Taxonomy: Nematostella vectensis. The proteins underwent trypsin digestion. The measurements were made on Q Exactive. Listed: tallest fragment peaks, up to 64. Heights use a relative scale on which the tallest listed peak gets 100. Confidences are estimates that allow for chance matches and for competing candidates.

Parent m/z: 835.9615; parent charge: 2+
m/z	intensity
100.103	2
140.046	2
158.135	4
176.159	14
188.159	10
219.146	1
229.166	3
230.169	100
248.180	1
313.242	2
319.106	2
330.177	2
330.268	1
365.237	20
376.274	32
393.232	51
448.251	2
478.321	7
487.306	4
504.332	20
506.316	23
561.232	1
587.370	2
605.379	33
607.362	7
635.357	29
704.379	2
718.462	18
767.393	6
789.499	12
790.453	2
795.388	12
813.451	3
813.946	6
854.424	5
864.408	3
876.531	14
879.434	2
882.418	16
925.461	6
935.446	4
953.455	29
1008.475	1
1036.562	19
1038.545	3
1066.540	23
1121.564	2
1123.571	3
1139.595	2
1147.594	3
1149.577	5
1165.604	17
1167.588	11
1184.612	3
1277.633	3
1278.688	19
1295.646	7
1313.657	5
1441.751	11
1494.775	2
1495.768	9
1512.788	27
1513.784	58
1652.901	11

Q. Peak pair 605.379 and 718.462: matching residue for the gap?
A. Observed difference: 113.083. Matching residue: leucine or isoleucine (L/I). Residue mass: 113.084.

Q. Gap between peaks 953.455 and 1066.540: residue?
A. For a gap of 113.085, the match is leucine or isoleucine (L/I), with residue mass 113.084.

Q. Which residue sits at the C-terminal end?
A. Lysine [K].

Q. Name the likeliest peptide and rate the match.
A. (tmt)-YLEC(cam)SALTQK(tmt) (prob. 0.99)

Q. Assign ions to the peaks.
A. 230.169 -> tag ion | 319.106 -> internal C(cam)SA | 365.237 -> a1 | 376.274 -> y1 | 393.232 -> b1 | 478.321 -> a2 | 487.306 -> y2-NH3 | 504.332 -> y2 | 506.316 -> b2 | 587.370 -> y3-H2O | 605.379 -> y3 | 607.362 -> a3 | 635.357 -> b3 | 718.462 -> y4 | 767.393 -> a4 | 789.499 -> y5 | 795.388 -> b4 | 854.424 -> a5 | 864.408 -> b5-H2O | 876.531 -> y6 | 882.418 -> b5 | 925.461 -> a6 | 935.446 -> b6-H2O | 953.455 -> b6 | 1036.562 -> y7 | 1038.545 -> a7 | 1066.540 -> b7 | 1139.595 -> a8 | 1147.594 -> y8-H2O | 1149.577 -> b8-H2O | 1165.604 -> y8 | 1167.588 -> b8 | 1277.633 -> b9-H2O | 1278.688 -> y9 | 1295.646 -> b9

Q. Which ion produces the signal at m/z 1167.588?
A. m/z 1167.588 is b8: the first 8 residues (YLECSALT), charge 1+.